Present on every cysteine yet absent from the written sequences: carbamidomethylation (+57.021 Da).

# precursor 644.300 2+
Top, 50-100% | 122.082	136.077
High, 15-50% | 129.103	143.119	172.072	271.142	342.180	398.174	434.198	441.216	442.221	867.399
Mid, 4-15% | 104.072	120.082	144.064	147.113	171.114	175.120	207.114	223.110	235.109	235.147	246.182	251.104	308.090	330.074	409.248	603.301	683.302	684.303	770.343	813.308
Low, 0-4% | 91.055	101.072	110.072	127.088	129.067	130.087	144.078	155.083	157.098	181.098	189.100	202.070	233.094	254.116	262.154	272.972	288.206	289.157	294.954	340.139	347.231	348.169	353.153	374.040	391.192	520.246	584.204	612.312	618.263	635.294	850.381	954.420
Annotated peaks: [(136.077, "imm Y"), (143.119, "a2+"), (171.114, "b2+"), (175.120, "y1+"), (262.154, "y2+"), (391.192, "y3+"), (434.198, "y7++"), (520.246, "y4+"), (635.294, "precursor-H2O++"), (683.302, "y5+"), (770.343, "y6+"), (850.381, "y7-NH3+"), (867.399, "y7+"), (954.420, "y8+")]
Top hit: AVYSPSYEESR [99%]
Mods: none; Chemical formula: C56H82N14O21; Theoretical neutral mass: 1286.5779 Da; Intensity explained: 26%; Bond coverage: 9 of 10; Observed mass: 1286.585 Da; Order taken from the database: A1-V2

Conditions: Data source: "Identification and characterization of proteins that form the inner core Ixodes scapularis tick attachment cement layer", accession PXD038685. The study's record names Ixodes scapularis and Oryctolagus cuniculus. Conditions of this sample: extract: urea protein extract, trypsin digest. The peptides result from digestion with trypsin. The mass spectrometer used for acquisition was Q Exactive HF.